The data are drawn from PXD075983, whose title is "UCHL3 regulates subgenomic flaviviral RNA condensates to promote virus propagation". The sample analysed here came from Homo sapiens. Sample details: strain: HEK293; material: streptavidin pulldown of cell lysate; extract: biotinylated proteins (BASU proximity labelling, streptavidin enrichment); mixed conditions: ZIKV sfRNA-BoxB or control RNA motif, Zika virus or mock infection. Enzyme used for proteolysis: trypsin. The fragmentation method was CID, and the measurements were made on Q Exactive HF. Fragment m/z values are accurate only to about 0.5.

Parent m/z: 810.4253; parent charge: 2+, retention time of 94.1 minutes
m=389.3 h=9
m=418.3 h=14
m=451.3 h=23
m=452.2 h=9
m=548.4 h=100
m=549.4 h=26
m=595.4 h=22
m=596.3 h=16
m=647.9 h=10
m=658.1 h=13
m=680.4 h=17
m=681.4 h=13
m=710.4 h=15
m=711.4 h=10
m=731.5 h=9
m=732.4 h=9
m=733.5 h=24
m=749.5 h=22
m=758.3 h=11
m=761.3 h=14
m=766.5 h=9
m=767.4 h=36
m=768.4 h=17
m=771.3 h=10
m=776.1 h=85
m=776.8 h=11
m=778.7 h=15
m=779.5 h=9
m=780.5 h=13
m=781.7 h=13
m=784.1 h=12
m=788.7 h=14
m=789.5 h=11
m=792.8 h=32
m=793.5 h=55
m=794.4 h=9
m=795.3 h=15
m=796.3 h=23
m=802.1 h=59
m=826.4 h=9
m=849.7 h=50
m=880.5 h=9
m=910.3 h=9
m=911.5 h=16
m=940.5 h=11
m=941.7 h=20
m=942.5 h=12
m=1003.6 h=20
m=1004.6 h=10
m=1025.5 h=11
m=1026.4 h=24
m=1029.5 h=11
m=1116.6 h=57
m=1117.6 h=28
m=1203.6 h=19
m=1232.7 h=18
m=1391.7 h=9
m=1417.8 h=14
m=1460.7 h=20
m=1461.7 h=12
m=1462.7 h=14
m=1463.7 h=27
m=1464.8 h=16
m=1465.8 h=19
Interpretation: [TMTpro]-LFDDDDSGK[TMTpro]
P(correct): 90%
Mods: a TMTpro tag on the N-terminus and a TMTpro tag on K9
Elemental formula: C58[13C]14H112N12[15N]4O25
Bonds covered: 6 of 8
Protein match: Centrin-3 (CETN3, O15182)
Order not fixed by the main ion series: F2-D3, S7-G8
Assigned peaks:
- b1, 418.3
- y1, 451.3
- y1 isotope, 452.2
- y3, 595.4
- b3, 680.4
- y4, 710.4
- b4, 795.3
- b5, 910.3
- y6, 940.5
- b6, 1025.5